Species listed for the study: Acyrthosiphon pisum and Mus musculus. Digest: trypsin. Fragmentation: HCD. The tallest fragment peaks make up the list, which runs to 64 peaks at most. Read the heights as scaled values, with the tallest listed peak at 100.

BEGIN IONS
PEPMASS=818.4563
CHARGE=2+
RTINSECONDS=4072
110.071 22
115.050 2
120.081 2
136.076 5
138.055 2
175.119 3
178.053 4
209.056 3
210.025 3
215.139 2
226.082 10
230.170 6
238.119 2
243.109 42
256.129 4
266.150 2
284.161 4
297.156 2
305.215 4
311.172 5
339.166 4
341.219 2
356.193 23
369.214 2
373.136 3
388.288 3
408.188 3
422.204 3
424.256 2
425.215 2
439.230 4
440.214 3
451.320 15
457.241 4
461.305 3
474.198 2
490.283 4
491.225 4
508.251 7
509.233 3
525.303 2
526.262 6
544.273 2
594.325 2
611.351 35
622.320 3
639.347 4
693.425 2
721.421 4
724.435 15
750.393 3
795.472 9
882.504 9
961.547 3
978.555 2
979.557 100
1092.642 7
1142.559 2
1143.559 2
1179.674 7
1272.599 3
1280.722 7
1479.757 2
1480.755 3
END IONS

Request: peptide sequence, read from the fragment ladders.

The 2+ precursor at m/z 818.4563 corresponds to a neutral mass of 1634.898 Da.

y series, C-terminal residue first, counted from water plus a proton (19.018):
y1 451.320: +432.302 = K(+304.21)
y2 611.351: +160.031 = C(+57.02)
y3 724.435: +113.084 = L/I
y4 795.472: +71.037 = A
y5 882.504: +87.032 = S
y6 979.557: +97.053 = P
y7 1092.642: +113.085 = L/I
y8 1179.674: +87.032 = S
y9 1280.722: +101.048 = T
Interval from the last y ion to the full peptide (MH+): 355.18 = an unassigned stretch

b ions read from the N-terminal end; the starting point is a proton (1.007):
b2 243.109: +242.102 = a gap that may be N + Q (this step gives no order)
b3 356.193: +113.084 = L/I
b4 457.241: +101.048 = T
b5 544.273: +87.032 = S

From these steps alone: <gap 242.102>LTSLPSALC(cam)K(tmtpro). L is written for L/I.

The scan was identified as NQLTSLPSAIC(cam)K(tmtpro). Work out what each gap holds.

242.102: NQ, 242.102 by calculation
Its calculated mass is 1634.899 Da, and the precursor gives 1634.898.

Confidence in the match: 0.99
Annotation:
451.320	y1
611.351	y2
724.435	y3
795.472	y4
882.504	y5
979.557	y6
490.283	y6^2+
1092.642	y7
1179.674	y8
1280.722	y9
243.109	b2
356.193	b3
457.241	b4
544.273	b5
594.325	y2-17
961.547	y6-18
226.082	b2-17
339.166	b3-17
439.230	b4-18
440.214	b4-17
526.262	b5-18
639.347	b6-18
215.139	int. LT
238.119	int. PSA-18
256.129	int. PSA
369.214	int. LPSA
305.215	tag ion